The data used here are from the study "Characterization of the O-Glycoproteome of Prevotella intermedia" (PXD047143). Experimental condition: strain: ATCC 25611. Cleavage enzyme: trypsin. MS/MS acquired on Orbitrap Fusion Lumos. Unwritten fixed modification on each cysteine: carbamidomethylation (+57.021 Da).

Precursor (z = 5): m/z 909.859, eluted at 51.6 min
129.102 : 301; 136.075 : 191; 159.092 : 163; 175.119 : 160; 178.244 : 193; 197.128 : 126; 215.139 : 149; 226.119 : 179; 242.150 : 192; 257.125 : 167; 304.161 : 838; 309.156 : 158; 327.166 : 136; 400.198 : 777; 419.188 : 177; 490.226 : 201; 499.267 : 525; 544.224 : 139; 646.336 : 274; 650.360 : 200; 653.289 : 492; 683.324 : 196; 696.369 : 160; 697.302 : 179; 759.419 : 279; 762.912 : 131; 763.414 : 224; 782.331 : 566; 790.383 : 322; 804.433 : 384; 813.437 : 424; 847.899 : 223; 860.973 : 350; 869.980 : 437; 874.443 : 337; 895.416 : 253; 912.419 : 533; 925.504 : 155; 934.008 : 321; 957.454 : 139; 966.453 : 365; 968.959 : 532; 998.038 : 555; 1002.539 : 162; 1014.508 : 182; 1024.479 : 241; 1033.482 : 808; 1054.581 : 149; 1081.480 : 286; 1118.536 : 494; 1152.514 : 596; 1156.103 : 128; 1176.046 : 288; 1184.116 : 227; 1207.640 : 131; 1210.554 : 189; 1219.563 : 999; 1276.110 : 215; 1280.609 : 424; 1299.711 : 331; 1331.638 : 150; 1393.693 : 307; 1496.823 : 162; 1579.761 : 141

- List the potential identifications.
  VYHVFLDKPVTPQTLQQISDGIELEDGEIKADAIEYADER (near certain)

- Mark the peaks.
  136.08,immonium Y
175.12,y1
197.13,internal-PV
215.14,internal-TL
226.12,internal-PQ
242.15,internal-LQ
257.13,internal-QQ
304.16,y2
309.16,internal-TPQ-H2O
327.17,internal-TPQ
400.20,b3
419.19,y3
490.23,y4
499.27,b4
646.34,b5
650.36,b11++
653.29,y5
696.37,internal-PQTLQQ
759.42,b6
762.91,b13++
763.41,b13++ iso1
782.33,y6
790.38,y14++
804.43,b14-H2O++
813.44,b14++
847.90,y15++
860.97,b15-H2O++
869.98,b15++
874.44,b7
895.42,y7
912.42,y16++
925.50,b16-NH3++
934.01,b16++
966.45,y8
968.96,y17++
998.04,b17++
1002.54,b8
1024.48,y18-H2O++
1033.48,y18++
1054.58,b18++
1081.48,y9
1118.54,y20++
1152.51,y10
1176.05,y21++
1184.12,b21++
1210.55,y22-H2O++
1219.56,y22++
1276.11,y23++
1280.61,y11
1299.71,b11
1393.69,y12
1579.76,y14

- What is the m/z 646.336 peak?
  mz=646.336; ion=b5; description=the first 5 residues (VYHVF), charge 1+

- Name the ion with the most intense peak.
  m/z 1219.563 is due to y22++, that is, the last 22 residues (SDGIELEDGEIKADAIEYADER), charge 2+.